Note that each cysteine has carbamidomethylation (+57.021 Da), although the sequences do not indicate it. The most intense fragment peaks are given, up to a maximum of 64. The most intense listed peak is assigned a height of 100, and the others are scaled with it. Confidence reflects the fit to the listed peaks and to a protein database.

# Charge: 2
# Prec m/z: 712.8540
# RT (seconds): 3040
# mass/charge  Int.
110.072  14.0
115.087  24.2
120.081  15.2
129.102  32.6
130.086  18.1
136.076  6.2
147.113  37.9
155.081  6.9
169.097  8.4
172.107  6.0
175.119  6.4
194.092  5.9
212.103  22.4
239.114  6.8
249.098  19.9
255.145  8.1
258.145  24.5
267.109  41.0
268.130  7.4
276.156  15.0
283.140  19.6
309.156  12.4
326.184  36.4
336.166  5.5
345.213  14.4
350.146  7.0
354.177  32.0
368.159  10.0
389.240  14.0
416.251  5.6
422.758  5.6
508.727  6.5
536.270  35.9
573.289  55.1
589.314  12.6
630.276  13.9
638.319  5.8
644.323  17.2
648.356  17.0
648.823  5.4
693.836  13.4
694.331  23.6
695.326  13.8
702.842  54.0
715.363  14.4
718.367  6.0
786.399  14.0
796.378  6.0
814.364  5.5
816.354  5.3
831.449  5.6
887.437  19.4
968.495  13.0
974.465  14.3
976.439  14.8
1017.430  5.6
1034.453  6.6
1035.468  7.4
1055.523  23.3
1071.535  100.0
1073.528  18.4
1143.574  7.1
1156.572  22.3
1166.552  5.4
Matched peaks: 1071.535 y11; 573.289 y5; 147.113 y1; 326.184 a5; 536.270 y11++; 129.102 y1-H2O; 354.177 b5; 258.145 y2-H2O; 212.103 int. GGP; 283.140 b4; 887.437 y9; 130.086 y1-NH3; 644.323 y6; 276.156 y2; 715.363 y7; 974.465 y10; 786.399 y8; 255.145 a4; 336.166 b5-H2O; 648.823 y14++
Candidate sequences: {"AGGPAPSTAAAPAEEK": 0.99}
Formula: C60H97N17O23 | Calculated mass: 1423.6943 Da | Matched intensity: 49% | Neutral mass: 1423.693 Da

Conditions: Organism: Homo sapiens. Tandem mass spectra were obtained by HCD.